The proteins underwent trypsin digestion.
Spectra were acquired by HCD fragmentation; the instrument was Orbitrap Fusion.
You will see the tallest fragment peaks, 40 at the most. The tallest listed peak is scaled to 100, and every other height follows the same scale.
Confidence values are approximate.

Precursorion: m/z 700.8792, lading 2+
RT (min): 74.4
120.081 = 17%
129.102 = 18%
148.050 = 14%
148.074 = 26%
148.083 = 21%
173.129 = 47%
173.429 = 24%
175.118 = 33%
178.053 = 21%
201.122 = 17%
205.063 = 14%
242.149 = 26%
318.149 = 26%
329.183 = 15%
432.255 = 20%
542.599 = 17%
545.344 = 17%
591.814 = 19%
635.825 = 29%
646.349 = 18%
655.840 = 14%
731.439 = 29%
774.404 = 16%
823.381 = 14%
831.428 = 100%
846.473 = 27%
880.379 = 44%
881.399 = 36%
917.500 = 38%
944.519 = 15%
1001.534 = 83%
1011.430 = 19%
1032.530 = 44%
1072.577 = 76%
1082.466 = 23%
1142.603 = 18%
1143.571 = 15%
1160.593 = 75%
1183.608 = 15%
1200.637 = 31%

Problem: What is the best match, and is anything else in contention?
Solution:
  TVQAGLGQADALTR [0.99]

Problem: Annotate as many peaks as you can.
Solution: 173.129 a2, 175.118 y1, 201.122 b2, 329.183 b3, 591.814 y12-H2O++, 646.349 y6, 774.404 y7, 831.428 y8, 944.519 y9, 1001.534 y10, 1072.577 y11, 1183.608 y12-NH3, 1200.637 y12
Probable second peptide in the scan: IQQDADSVITVGR/2 at m/z 701.37, with 242.149 b2, 432.255 y4, 731.439 y7, 917.500 y9, 1032.530 y10, 1160.593 y11